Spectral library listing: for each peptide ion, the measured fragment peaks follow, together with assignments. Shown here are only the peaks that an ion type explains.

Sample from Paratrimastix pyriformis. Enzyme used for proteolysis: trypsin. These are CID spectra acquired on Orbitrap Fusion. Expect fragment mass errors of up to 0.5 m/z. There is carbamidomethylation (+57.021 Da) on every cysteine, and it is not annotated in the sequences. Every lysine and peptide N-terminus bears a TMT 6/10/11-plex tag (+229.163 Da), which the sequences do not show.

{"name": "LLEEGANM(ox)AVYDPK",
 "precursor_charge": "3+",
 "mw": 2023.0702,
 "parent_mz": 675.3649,
 "ions": [[237.26,0.04,"y2++"],[473.30,0.34,"y2+"],[474.27,0.09,"y2+ 13C"],[552.44,0.29,"b8++"],[585.36,0.03,"b3+"],[588.09,0.76,"b9++"],[637.62,1.00,"b10++"],[719.18,0.19,"b11++"],[751.36,0.37,"y4+"],[752.49,0.18,"y4+ 13C"],[776.55,0.09,"b12++"],[842.44,0.02,"b6+"],[850.42,0.05,"y5+"],[956.42,0.02,"b7+"],[1174.65,0.03,"b9+"],[1175.68,0.03,"b9+ 13C"]]}
Estimated confidence: 99%

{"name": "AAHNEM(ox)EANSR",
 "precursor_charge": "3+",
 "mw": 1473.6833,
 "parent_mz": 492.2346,
 "ions": [[312.30,0.33,"b4++"],[376.09,0.07,"y3+"],[376.83,0.47,"b5++"],[447.08,0.16,"y4+"],[450.34,0.26,"b6++"],[483.81,0.08,"y8++"],[486.52,1.00,"parent-H2O+++"],[509.19,0.31,"b3+"],[510.28,0.06,"b3+ 13C"],[514.79,0.11,"b7++"],[576.09,0.11,"y5+"],[723.10,0.34,"y6+"]]}
Estimated confidence: 99%